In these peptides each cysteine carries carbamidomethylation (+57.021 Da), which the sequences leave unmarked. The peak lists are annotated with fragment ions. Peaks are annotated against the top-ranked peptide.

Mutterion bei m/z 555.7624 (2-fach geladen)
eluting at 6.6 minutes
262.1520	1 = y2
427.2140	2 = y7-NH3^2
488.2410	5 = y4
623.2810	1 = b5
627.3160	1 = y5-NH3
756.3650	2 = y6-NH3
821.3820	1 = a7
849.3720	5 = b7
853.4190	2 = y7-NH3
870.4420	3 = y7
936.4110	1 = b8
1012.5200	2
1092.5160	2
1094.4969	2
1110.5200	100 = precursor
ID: [Gln->pyro-Glu]-QEPERPESR, probability 0.99
Mods: cyclisation to pyroglutamate on the N-terminus | Molecular formula: C45H71N15O18 | Cleavages seen: 4 of 8 | Protein's organism: Mus musculus | Residues the ladder does not order: Q1-E2, P3-R5, P6-E7

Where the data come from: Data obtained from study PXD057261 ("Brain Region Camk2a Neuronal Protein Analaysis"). The origin of the sample is Mus musculus. Sample conditions: extract: BONCAT-labelled protein enrichment (DBCO beads). The digestion used trypsin. Tandem mass spectra were obtained on timsTOF Pro.